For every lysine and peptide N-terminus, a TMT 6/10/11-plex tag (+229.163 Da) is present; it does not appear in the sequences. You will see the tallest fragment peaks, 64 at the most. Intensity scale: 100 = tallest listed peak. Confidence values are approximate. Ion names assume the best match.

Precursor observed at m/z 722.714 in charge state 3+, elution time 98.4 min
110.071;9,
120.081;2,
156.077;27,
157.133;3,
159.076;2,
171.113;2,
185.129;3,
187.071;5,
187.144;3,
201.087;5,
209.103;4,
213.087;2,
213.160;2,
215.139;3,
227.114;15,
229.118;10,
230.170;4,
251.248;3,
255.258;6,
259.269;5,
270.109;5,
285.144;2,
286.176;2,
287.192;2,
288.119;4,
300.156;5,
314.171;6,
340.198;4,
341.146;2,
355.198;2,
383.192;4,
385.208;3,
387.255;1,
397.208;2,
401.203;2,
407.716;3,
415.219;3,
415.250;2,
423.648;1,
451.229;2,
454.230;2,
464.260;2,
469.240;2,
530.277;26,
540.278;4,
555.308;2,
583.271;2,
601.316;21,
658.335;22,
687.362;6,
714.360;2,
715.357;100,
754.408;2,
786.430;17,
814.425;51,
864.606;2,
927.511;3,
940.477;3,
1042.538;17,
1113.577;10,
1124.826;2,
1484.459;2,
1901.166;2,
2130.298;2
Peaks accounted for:
* 110.071 = immonium H
* 156.077 = y1
* 157.133 = int. AI-CO
* 159.076 = int. DA-CO
* 171.113 = int. IG
* 185.129 = int. AI
* 187.071 = int. DA
* 187.144 = int. TI-CO
* 201.087 = int. AE
* 209.103 = y2-H2O
* 213.160 = int. VL
* 215.139 = int. TI
* 227.114 = y2
* 229.118 = int. LD
* 230.170 = cleaved tag
* 270.109 = int. GET-H2O
* 286.176 = int. TIA
* 287.192 = b1
* 288.119 = int. GET
* 300.156 = int. LDA
* 314.171 = int. IAE
* 340.198 = y3
* 385.208 = int. GVLD
* 387.255 = a2
* 401.203 = int. IGET
* 415.219 = int. ETIA
* 415.250 = b2
* 451.229 = y4-H2O
* 469.240 = y4
* 530.277 = b3
* 540.278 = y5
* 601.316 = b4
* 658.335 = b5
* 687.362 = a6
* 715.357 = b6
* 754.408 = y7
* 786.430 = a7
* 814.425 = b7
* 927.511 = b8
* 940.477 = y9
* 1042.538 = b9
* 1113.577 = b10
Proposed peptide: GQDAGGVLDAIGETIAEIAH
ID confidence: very high, 99%
Modifications: only the fixed ones; Formula: C90[13C]4H153N24[15N]O33; Monoisotopic mass: 2165.1167 Da; Bonds covered: 17 of 19; Order not shown by the fragments: G12-E13, T14-I15

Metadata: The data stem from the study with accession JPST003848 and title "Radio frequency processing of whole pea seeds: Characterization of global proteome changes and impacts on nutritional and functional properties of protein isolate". Sample source (organism): Lathyrus oleraceus subsp. oleraceus. Sample details: material: seed protein isolate. Proteins were digested with trypsin. Instrument | Q Exactive.